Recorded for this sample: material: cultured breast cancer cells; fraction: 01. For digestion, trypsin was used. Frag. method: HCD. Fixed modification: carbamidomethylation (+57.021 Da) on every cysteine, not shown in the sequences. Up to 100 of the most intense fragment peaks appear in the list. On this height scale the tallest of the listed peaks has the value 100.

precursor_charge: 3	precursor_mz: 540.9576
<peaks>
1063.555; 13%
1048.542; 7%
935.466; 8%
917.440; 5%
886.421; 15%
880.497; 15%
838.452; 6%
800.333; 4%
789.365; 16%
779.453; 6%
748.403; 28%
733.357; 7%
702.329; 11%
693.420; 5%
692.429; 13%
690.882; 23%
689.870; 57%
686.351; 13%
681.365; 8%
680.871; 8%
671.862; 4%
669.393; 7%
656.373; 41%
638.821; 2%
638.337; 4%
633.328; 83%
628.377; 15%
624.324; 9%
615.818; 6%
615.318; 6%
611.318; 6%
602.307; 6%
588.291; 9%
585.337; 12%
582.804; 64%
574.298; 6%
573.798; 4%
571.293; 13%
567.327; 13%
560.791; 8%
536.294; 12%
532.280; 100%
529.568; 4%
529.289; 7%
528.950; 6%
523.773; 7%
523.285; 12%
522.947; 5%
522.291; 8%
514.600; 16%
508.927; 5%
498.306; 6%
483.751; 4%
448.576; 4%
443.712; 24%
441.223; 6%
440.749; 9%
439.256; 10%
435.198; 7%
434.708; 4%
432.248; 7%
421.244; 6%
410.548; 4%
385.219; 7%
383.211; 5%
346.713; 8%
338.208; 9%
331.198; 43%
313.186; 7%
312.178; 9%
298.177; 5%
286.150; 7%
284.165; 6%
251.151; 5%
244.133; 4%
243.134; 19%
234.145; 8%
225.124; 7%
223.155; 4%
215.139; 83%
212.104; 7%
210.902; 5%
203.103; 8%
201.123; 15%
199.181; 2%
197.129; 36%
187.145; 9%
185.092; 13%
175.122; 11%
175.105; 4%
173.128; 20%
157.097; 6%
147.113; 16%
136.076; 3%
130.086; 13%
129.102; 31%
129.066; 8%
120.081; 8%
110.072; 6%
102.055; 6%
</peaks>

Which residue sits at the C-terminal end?
K (lysine).

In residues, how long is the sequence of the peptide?
Its length is 14 residues.

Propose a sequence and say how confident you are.
EILTTPNRYTTPSK
Probability: 99%

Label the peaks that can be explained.
- y1, 147.113
- y2, 234.145
- y3, 331.198
- y4, 432.248
- y8++, 483.751
- y9, 1063.555
- y9++, 532.280
- y10++, 582.804
- y11++, 633.328
- y12++, 689.870
- b2, 243.134
- y1-H2O, 129.102
- y1-NH3, 130.086
- y3-H2O, 313.186
- y3-H2O++, 157.097
- y9-NH3++, 523.773
- y10-H2O++, 573.798
- y11-H2O++, 624.324
- y12-H2O++, 680.871
- b2-H2O, 225.124
- b3-H2O, 338.208
- b4-H2O, 439.256
- a1, 102.055
- a2, 215.139
- int PS, 185.092
- int TT, 203.103
- int PN, 212.104
- immonium Y, 136.076

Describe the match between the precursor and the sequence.
The m/z calculates to 540.9579, so the error is -0.6 ppm.

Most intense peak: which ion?
m/z 532.280, ion y9++, the last 9 residues (PNRYTTPSK), charge 2+.

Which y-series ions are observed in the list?
y1, y2, y3, y4, y8, y9, y10, y11 and y12.

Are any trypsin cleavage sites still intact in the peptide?
1 skipped, after R8.